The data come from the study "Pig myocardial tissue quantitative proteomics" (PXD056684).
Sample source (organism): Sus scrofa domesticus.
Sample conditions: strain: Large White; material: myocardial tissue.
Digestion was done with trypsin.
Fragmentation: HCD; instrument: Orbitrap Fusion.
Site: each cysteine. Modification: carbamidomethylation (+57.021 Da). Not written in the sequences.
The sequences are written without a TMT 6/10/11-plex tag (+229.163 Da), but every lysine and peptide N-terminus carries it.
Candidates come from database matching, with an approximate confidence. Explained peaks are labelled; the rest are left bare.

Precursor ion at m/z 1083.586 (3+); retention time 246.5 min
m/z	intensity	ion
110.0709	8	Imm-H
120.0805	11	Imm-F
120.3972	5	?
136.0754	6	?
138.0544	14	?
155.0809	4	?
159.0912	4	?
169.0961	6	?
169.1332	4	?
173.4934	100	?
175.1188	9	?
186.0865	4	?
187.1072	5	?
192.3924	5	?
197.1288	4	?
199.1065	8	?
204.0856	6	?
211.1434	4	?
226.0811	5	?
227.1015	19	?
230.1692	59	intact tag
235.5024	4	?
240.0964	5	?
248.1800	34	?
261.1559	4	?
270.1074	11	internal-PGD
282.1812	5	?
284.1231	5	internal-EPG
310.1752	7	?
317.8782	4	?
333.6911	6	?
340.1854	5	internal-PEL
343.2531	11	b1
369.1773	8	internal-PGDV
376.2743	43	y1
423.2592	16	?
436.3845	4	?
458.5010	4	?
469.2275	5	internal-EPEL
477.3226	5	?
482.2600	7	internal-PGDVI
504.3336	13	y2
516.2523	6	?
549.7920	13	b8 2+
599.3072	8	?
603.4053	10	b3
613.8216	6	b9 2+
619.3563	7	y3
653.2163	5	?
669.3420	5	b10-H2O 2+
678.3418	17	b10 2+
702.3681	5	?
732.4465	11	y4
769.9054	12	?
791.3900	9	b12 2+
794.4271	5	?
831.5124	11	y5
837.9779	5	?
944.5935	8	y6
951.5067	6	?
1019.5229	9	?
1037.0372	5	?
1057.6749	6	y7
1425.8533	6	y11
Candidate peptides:
#1 ILFHGEGDQEPELEPGDVIIVLDQK | 0.99
Elemental formula: C141[13C]8H236N32[15N]2O46; Theoretical neutral mass: 3247.7382 Da; Share of listed intensity explained: 44%; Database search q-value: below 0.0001; Precursor neutral mass: 3247.736 Da; Order taken from the database: L2-F3, H4-D8, P11-E12, L13-E14, P15-V18